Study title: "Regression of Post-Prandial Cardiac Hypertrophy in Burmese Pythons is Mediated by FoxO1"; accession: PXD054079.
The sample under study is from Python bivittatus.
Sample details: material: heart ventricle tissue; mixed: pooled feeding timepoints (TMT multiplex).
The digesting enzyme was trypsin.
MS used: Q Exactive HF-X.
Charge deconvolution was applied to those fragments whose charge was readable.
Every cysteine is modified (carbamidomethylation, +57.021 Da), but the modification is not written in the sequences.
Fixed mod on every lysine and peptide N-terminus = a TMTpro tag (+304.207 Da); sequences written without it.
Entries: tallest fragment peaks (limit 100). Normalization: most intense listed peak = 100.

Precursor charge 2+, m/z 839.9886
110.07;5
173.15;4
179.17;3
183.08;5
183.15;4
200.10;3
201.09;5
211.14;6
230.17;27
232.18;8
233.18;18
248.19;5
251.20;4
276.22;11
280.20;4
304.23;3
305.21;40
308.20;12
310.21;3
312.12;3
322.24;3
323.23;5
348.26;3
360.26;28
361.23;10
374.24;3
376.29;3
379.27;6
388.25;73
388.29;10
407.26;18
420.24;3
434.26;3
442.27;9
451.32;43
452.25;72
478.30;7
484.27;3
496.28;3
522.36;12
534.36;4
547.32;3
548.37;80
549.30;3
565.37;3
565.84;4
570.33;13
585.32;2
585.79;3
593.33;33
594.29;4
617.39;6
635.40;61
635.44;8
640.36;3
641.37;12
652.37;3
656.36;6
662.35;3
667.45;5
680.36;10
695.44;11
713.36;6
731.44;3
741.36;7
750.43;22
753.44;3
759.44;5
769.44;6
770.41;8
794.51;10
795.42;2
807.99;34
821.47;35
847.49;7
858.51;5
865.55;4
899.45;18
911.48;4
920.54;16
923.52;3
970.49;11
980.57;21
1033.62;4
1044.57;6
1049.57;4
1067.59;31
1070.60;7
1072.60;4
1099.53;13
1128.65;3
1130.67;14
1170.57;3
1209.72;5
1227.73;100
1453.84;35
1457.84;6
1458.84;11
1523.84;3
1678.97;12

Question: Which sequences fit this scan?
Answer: M[Oxidation]PPLVADSPK
Confidence: very strong, 99%

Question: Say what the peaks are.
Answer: 1227.73 = y9; 548.37 = y2; 452.25 = b1; 635.40 = y3; 451.32 = y1; 305.21 = tag ion; 821.47 = y5; 807.99 = p-CH4SO^2; 593.33 = int(PPLVAD); 750.43 = y4; 980.57 = b7-CH4SO; 407.26 = int(PPLV); 920.54 = y6; 1130.67 = y8; 1678.97 = p; 308.20 = int(PPL); 695.44 = b4-CH4SO; 794.51 = b5-CH4SO; 478.30 = int(PPLVA); 1044.57 = b7; 617.39 = y3-H2O; 759.44 = b4; 858.51 = b5; 1209.72 = y9-H2O; 865.55 = b6-CH4SO; 1033.62 = y7; 565.84 = y8^2; 549.30 = b2; 496.28 = int(PLVAD); 310.21 = int(PLV); 731.44 = a4

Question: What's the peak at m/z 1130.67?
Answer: The ion at m/z 1130.67 is y8, corresponding to the last 8 residues (PLVADSPK), charge 1+.

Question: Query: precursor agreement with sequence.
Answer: Error +0.3 ppm vs. calculated m/z 839.9883.